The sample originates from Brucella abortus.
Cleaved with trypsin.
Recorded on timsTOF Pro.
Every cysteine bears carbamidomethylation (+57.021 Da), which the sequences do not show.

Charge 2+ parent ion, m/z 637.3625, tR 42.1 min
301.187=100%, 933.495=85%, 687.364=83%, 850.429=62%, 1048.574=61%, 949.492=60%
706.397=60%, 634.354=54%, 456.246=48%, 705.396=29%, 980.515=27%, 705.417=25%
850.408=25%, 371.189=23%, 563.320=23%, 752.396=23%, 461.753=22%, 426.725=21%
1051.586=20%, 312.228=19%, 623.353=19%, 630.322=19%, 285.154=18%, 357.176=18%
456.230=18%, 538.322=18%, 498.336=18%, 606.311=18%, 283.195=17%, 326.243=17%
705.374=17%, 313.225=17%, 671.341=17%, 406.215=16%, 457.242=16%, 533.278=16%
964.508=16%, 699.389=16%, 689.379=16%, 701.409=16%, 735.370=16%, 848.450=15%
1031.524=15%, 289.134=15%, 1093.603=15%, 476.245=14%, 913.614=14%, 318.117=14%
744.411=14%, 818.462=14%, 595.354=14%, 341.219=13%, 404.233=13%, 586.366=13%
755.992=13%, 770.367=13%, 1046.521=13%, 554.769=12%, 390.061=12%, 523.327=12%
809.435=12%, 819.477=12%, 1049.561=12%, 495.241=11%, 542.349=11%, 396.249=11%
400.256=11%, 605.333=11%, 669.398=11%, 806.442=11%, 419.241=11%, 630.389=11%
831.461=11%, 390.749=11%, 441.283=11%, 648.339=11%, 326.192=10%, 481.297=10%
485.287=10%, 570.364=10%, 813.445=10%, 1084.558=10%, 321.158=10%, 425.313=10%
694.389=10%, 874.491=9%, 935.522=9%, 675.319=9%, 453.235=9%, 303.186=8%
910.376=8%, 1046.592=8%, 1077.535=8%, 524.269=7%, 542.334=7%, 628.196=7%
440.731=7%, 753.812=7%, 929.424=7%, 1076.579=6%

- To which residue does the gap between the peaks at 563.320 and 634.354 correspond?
  The residue mass of alanine (A) is 71.037, which matches the gap of 71.034.

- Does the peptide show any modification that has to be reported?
  No, there is none to report.

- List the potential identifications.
  1) AGVLDIAAYVPGK - 0.99

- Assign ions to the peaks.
  m/z 301.187: y3+
m/z 400.256: y4+
m/z 563.320: y5+
m/z 634.354: y6+
m/z 705.396: y7+
m/z 933.495: y9+
m/z 1046.592: y10+
m/z 341.219: b4+
m/z 456.246: b5+
m/z 313.225: a4+